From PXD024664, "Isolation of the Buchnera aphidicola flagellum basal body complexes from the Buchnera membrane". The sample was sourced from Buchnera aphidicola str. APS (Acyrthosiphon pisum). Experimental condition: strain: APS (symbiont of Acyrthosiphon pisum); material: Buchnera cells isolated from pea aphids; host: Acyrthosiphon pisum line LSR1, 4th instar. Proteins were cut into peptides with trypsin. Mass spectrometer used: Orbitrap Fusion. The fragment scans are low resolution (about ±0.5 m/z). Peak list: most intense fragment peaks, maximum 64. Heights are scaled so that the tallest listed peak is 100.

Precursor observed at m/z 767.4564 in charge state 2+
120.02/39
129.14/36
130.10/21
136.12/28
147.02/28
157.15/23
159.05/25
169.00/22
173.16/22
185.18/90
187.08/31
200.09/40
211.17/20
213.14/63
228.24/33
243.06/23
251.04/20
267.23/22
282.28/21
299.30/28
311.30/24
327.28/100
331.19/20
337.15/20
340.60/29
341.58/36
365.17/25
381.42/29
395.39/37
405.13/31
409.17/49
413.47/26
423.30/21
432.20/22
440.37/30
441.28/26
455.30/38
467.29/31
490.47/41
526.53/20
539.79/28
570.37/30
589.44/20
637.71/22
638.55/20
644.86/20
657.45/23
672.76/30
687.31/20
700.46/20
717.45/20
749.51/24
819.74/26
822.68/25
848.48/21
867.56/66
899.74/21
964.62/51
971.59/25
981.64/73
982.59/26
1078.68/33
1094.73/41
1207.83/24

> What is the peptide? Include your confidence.
LVNLLNPSIFYLK
Confidence: near certain, 99%

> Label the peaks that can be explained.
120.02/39 [Imm-F]
129.14/36 [y1-H2O+]
130.10/21 [n/a]
136.12/28 [Imm-Y]
147.02/28 [n/a]
157.15/23 [n/a]
159.05/25 [n/a]
169.00/22 [n/a]
173.16/22 [n/a]
185.18/90 [a2+]
187.08/31 [n/a]
200.09/40 [n/a]
211.17/20 [n/a]
213.14/63 [b2+]
228.24/33 [n/a]
243.06/23 [n/a]
251.04/20 [n/a]
267.23/22 [n/a]
282.28/21 [n/a]
299.30/28 [a3+]
311.30/24 [n/a]
327.28/100 [b3+]
331.19/20 [n/a]
337.15/20 [n/a]
340.60/29 [n/a]
341.58/36 [n/a]
365.17/25 [n/a]
381.42/29 [n/a]
395.39/37 [n/a]
405.13/31 [n/a]
409.17/49 [n/a]
413.47/26 [n/a]
423.30/21 [y3+ or b4-NH3+]
432.20/22 [n/a]
440.37/30 [b4+]
441.28/26 [n/a]
455.30/38 [n/a]
467.29/31 [n/a]
490.47/41 [n/a]
526.53/20 [n/a]
539.79/28 [n/a]
570.37/30 [y4+]
589.44/20 [n/a]
637.71/22 [n/a]
638.55/20 [n/a]
644.86/20 [n/a]
657.45/23 [n/a]
672.76/30 [n/a]
687.31/20 [n/a]
700.46/20 [n/a]
717.45/20 [n/a]
749.51/24 [n/a]
819.74/26 [n/a]
822.68/25 [n/a]
848.48/21 [n/a]
867.56/66 [y7+]
899.74/21 [n/a]
964.62/51 [b9+]
971.59/25 [n/a]
981.64/73 [y8+]
982.59/26 [y8+ isotope]
1078.68/33 [n/a]
1094.73/41 [y9+]
1207.83/24 [y10+]